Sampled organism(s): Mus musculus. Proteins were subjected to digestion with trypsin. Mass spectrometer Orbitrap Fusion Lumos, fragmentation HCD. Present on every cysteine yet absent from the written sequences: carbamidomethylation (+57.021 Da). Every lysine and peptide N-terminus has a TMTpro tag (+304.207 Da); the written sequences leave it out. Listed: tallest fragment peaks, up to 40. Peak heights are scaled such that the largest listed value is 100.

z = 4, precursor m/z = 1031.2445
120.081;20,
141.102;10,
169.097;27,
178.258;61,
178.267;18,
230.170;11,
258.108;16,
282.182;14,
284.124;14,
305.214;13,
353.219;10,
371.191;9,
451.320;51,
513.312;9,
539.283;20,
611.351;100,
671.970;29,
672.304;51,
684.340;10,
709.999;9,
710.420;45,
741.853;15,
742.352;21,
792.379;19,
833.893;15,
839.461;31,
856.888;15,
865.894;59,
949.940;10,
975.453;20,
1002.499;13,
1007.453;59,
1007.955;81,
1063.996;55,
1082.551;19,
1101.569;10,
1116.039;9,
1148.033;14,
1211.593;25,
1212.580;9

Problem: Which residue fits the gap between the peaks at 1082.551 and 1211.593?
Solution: That is a gap of 129.042, so it matches glutamate (E) (residue mass 129.043).

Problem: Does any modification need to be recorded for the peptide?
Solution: Yes: oxidation on M12.

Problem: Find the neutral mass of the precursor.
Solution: 4120.949 Da = 4 × (m/z − 1.00728).

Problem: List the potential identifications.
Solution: AHCLSEVEHDTM(+15.99)PADLPAIAADFVEDQEVCK
Match confidence: very likely, 90%

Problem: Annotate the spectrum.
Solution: 120.08 [F immonium]; 141.10 [int(PA-CO)]; 169.10 [int(PA)]; 258.11 [int(QE)]; 282.18 [int(LPA)]; 284.12 [int(PAD)]; 305.21 [intact tag]; 353.22 [int(PAIA)]; 371.19 [int(IAAD)]; 451.32 [y1]; 513.31 [b2]; 539.28 [int(PAIAAD)]; 611.35 [y2]; 671.97 [b15 3+]; 672.30 [b15 3+ isotope]; 684.34 [b9 2+]; 710.42 [y3]; 741.85 [b10 2+]; 742.35 [b10 2+ isotope]; 792.38 [b11 2+]; 839.46 [y4]; 856.89 [b12-H2O 2+]; 865.89 [b12 2+]; 949.94 [b14 2+]; 1002.50 [b6]; 1007.45 [b15 2+]; 1007.96 [b15 2+ isotope]; 1064.00 [b16 2+]; 1082.55 [y6]; 1101.57 [b7]; 1148.03 [b18 2+]; 1211.59 [y7]

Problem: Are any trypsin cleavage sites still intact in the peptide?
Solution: No missed sites.

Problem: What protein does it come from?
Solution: Albumin (Alb, P07724), residues 311 to 341.